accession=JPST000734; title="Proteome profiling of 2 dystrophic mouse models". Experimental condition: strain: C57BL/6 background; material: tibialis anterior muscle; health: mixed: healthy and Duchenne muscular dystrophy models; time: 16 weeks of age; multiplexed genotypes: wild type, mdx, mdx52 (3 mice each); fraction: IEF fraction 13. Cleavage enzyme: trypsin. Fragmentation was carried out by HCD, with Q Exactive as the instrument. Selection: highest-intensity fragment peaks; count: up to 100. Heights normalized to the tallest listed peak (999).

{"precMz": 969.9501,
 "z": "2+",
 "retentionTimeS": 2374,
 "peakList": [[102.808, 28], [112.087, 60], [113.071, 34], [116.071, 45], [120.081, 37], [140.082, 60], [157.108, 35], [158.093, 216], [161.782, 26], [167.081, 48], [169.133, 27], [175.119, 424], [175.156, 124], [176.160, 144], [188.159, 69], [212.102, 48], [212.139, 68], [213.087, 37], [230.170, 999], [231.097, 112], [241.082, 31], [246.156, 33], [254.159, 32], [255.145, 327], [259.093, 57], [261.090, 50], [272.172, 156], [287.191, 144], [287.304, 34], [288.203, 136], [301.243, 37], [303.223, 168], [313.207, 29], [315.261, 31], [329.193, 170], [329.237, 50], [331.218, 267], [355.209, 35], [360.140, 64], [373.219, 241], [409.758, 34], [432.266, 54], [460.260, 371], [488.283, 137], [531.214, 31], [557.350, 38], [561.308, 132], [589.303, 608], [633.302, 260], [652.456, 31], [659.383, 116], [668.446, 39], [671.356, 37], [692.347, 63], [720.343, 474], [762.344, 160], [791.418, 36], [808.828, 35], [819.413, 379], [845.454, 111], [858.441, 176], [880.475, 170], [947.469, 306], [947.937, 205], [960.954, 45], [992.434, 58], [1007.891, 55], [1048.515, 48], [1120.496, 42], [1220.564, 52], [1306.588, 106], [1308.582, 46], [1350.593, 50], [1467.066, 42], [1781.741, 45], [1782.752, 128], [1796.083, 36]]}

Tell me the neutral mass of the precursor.
Taking the proton mass 1.00728 off the m/z and then multiplying by 2 gives 1937.886 Da.

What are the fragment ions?
230.170: tag ion, 589.303: b3, 720.343: b4, 175.119: y1, 819.413: b5, 460.260: b2, 255.145: y2-NH3, 947.469: b6, 331.218: b1, 633.302: y5, 373.219: y3, 158.093: y1-NH3, 303.223: a1, 762.344: y6, 272.172: y2, 561.308: a3, 231.097: TE internal, 360.140: TEE internal, 692.347: a4, 112.087: imm(R-NH3), 992.434: y8, 259.093: EE internal, 432.266: a2, 1350.593: y11, 261.090: EM internal, 1048.515: b7, 960.954: precursor-H2O++, 1120.496: y9, 213.087: TE-H2O internal, 791.418: a5, 157.108: y1-H2O, 355.209: y3-H2O, 254.159: y2-H2O, 241.082: EE-H2O internal

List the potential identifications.
[TMT6plex]-TEEMVQTEEMETPR
Confidence: 99%
Alternative assignments: none

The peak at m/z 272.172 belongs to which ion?
m/z 272.172 is assigned as y2, that is, the last 2 residues (PR), charge 1+.

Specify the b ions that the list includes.
b1, b2, b3, b4, b5, b6 and b7.